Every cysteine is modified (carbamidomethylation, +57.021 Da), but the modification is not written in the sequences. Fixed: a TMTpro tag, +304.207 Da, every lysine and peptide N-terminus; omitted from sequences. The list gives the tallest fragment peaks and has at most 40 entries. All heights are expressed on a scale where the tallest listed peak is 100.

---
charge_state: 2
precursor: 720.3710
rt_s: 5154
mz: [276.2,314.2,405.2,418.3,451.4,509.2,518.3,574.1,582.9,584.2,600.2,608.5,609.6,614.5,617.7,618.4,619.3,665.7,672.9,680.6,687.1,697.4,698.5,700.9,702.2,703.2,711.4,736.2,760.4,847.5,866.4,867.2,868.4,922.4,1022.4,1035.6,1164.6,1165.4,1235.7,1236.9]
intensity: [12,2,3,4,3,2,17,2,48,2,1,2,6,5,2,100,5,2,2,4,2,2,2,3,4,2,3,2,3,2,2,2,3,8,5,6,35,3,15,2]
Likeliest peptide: LMMNQLEAW (0.99)
Mods: only the fixed ones
Calculated monoisotopic mass: 1438.7273 Da
Cleavages seen: 6 of 8
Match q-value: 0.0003
Protein: Mitochondrial ornithine transporter 1 (Slc25a15, Q9WVD5)
Organism: Mus musculus
Neutral mass: 1438.727 Da
Fragment matches: 1164.6 is b7, 518.3 is y4, 1235.7 is b8, 276.2 is y2, 922.4 is b5, 1035.6 is b6, 1022.4 is y8, 418.3 is b1, 1165.4 is b7 M+1, 760.4 is y6, 405.2 is y3, 711.4 is precursor-H2O++, 1236.9 is b8 M+1

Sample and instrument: The sample derives from Mus musculus. Sample conditions: material: liver; mixed channels: liver from 8 mouse strains (129S1/SvImJ, A/J, C57BL/6J, CAST/EiJ, NOD/ShiLtJ, NZO/HlLtJ, PWK/PhJ, WSB/EiJ). Proteins were subjected to digestion with trypsin. Run on Orbitrap Eclipse, fragmented with CID. MS2 resolution: low (0.5 m/z tolerance).